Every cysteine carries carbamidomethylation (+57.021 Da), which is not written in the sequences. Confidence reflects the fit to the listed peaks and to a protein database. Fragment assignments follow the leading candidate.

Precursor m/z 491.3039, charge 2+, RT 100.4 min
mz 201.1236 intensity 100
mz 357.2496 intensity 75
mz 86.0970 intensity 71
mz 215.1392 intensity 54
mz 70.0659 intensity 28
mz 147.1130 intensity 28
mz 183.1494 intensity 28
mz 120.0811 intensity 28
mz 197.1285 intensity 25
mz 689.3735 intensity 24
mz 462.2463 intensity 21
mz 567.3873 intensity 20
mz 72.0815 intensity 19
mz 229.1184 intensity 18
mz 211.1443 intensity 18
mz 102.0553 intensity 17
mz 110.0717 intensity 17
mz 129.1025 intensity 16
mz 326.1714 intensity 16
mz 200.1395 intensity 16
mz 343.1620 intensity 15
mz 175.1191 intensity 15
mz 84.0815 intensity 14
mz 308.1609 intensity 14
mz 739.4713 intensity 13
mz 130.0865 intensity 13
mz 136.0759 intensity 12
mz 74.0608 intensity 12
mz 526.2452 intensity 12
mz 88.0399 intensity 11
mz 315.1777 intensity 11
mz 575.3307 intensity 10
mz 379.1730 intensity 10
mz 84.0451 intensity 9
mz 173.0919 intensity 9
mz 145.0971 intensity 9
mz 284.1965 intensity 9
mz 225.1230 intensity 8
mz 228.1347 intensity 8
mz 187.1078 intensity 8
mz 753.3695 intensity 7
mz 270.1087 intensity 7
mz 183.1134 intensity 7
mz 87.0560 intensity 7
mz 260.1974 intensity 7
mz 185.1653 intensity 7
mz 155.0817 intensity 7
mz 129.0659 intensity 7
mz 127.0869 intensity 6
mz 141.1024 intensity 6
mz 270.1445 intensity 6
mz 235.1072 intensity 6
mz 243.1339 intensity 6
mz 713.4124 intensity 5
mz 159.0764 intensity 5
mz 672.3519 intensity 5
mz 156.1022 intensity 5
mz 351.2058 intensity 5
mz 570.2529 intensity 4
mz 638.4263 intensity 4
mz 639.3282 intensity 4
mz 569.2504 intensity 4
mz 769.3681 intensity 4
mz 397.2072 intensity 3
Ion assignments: immonium P 70.0659; immonium T 74.0608; immonium E-18 84.0451; immonium K-17 84.0815; immonium L/I 86.0970; a1 102.0553; y1-18 129.1025; y1-17 130.0865; y1 147.1130; a2 215.1392; b2-18 225.1230; b2 243.1339; y2 260.1974; TAP internal 270.1445; y5^2 284.1965; b3-18 326.1714; y3 357.2496; b4-18 397.2072; y5 567.3873; y6 638.4263; y7 739.4713
Rank 1: EITAPIPLK, 99%
Mods: none; Chemical formula: C46H80N10O13; Monoisotopic mass: 980.5906 Da; Error: +2.7 ppm; Bond coverage: 6 of 8; Neutral mass: 980.593 Da; Stretches of unproven order: E1-I2, P5-I6

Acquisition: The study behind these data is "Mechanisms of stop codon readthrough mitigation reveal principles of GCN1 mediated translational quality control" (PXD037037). Species in the dataset: Caenorhabditis elegans and Homo sapiens. Protease used: trypsin. Acquisition: HCD on Q Exactive HF.